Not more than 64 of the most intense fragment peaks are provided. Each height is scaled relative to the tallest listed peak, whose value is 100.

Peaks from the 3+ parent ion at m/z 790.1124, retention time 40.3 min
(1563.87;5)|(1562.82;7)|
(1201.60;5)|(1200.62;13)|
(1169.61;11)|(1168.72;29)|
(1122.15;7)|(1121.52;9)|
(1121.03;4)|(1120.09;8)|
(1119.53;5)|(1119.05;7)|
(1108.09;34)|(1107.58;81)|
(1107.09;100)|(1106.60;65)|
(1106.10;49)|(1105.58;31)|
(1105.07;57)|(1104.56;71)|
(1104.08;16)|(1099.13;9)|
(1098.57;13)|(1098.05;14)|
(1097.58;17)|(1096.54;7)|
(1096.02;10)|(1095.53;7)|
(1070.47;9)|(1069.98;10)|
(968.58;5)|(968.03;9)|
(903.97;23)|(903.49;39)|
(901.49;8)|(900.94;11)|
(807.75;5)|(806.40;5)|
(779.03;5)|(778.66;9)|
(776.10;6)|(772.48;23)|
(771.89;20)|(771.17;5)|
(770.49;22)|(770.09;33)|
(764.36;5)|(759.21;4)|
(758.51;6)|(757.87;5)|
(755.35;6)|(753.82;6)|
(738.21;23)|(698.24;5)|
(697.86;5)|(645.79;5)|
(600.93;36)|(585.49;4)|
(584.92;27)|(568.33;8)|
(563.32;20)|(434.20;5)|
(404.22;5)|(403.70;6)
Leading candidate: [TMTpro]-EESRPAPEPAK[TMTpro]PAGPAR (confidence 99%)
Formula: C91[13C]14H172N26[15N]4O31 | Monoisotopic mass: 2367.3156 Da | Error: -0.1 ppm | Explained intensity: 22% | Cleavages seen: 7 of 16 | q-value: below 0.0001 | Protein match: 1,4-alpha-glucan branching enzyme GlgB (glgB, A0A291QGH9) | Location: 28-44
Peak labels:
  568.33 y6
  1168.72 y9
  584.92 y9^2+
  697.86 y11^2+
  1562.82 y13
  903.97 y15^2+
  968.03 y16^2+
  434.20 b1
  563.32 b2
  806.40 b4
  403.70 b4^2+
  1200.62 b8
  600.93 b8^2+
  900.94 b11^2+
  1097.58 b16^2+
  1169.61 y9 M+1
  1201.60 b8 M+1
  1563.87 y13 M+1

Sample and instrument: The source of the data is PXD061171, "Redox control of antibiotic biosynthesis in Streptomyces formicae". Taxon: Streptomyces formicae. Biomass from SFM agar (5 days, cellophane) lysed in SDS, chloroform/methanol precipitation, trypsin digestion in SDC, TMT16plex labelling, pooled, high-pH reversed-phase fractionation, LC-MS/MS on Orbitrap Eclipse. Sample details: material: whole-cell biomass; medium: SFM agar; time: 5 days growth. Digested with trypsin. MS/MS on Orbitrap Eclipse, fragmentation by CID. Fragments were measured at unit resolution, so match them within 0.5 m/z.